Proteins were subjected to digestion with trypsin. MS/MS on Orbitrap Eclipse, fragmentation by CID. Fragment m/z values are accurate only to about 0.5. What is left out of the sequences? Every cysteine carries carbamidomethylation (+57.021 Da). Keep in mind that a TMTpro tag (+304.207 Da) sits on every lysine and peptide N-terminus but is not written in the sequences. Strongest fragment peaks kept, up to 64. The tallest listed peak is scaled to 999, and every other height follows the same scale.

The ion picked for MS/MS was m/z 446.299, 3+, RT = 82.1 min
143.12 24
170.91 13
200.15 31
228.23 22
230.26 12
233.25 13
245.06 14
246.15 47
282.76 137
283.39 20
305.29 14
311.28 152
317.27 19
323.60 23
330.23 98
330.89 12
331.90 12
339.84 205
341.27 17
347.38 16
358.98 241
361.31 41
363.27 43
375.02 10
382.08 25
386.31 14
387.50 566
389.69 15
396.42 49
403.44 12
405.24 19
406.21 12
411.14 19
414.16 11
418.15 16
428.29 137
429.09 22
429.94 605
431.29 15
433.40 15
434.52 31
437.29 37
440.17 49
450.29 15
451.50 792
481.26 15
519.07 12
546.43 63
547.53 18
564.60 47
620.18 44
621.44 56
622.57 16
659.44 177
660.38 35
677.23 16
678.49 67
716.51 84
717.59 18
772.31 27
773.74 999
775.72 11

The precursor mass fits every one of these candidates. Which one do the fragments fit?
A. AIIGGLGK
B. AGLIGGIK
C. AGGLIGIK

B, namely AGLIGGIK. Matches among the b and y ions: 8 for A, 14 for B and 9 for C.

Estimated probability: 99%
Marked peaks:
451.50 y1
564.60 y2
282.76 y2++
621.44 y3
311.28 y3++
678.49 y4
339.84 y4++
396.42 y5++
659.44 b4
330.23 b4++
716.51 b5
358.98 b5++
773.74 b6
387.50 b6++
622.57 y3 iso1
660.38 b4 iso1
717.59 b5 iso1